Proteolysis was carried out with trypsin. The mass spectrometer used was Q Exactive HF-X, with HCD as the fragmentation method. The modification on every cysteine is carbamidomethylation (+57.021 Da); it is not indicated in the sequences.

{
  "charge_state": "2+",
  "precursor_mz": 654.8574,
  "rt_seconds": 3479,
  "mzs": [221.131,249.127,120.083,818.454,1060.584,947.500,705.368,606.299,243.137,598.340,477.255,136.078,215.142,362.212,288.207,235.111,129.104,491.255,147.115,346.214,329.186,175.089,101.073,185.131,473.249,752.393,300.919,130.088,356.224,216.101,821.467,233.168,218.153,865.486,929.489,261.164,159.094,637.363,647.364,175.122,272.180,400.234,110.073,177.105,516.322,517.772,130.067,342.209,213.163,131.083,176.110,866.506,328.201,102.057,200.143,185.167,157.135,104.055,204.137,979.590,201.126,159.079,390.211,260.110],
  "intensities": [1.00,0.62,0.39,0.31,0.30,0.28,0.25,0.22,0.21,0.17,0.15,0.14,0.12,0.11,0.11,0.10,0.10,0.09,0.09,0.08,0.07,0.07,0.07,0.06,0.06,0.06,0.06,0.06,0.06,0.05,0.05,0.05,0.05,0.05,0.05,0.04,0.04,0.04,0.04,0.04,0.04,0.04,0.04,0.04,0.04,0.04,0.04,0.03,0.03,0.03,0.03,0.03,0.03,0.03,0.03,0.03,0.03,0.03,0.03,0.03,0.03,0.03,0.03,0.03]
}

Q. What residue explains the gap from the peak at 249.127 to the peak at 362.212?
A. Gap 113.085: leucine or isoleucine (L/I), residue mass 113.084.

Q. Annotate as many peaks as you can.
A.
a2 221.131
b2 249.127
Imm-F 120.083
y7 818.454
y9 1060.584
y8 947.500
y6 705.368
y5 606.299
int. LE 243.137
y4 477.255
int. LE-CO 215.142
b3 362.212
y1-H2O 129.104
b4 491.255
y1 147.115
y3 346.214
y3-NH3 329.186
Imm-Q 101.073
b4-H2O 473.249
y1-NH3 130.088
int. LEL 356.224
int. FL-CO 233.168
y2 218.153
y8-H2O 929.489
int. FL 261.164
int. ELV 342.209
int. LV 213.163
y3-H2O 328.201
Imm-E 102.057
y2-H2O 200.143
int. LV-CO 185.167
Imm-M 104.055
y2-NH3 201.126
int. FLE 390.211
int. MQ 260.110

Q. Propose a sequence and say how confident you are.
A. TFLELVEMQAK, very strong, 99%

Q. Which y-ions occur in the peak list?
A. y1, y2, y3, y4, y5, y6, y7, y8 and y9.

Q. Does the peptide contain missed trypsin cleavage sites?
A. No missed cleavages.

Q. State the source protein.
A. Prenyltransferase (RAK27_00705, A0AAW9JU10, Carnobacterium maltaromaticum), residues 5 to 15.

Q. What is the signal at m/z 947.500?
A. The peak at m/z 947.500 belongs to y8, i.e. the last 8 residues (ELVEMQAK), charge 1+.